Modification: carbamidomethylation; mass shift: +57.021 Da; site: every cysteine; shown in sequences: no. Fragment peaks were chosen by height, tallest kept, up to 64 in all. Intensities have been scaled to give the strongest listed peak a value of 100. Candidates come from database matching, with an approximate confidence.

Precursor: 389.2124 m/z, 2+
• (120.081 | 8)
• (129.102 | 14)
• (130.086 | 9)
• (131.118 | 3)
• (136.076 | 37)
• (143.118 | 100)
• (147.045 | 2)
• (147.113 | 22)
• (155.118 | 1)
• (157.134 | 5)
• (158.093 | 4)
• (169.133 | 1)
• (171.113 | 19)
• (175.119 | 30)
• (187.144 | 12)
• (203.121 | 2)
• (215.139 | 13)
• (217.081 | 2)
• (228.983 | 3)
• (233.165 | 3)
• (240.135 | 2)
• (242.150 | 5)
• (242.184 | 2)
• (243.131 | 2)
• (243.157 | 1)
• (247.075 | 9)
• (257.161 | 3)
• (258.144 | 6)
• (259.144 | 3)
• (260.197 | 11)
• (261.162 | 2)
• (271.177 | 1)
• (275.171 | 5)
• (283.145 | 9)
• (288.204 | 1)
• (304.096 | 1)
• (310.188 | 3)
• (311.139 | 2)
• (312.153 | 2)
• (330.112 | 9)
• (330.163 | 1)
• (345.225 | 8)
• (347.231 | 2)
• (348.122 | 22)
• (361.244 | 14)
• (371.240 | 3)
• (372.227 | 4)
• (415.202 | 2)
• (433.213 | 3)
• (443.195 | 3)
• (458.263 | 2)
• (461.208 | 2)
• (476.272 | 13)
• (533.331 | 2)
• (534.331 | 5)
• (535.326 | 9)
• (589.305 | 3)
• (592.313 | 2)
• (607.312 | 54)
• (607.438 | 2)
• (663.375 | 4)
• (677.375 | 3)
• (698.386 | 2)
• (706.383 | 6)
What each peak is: no ion series assigned
Leading candidate: not identified

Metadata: Recorded for this sample: organism: Metallosphaera javensis; material: whole cells; treatment: none (host monoculture). Protein digestion was performed with trypsin. Mass spectrometer Orbitrap Exploris 480, fragmentation HCD.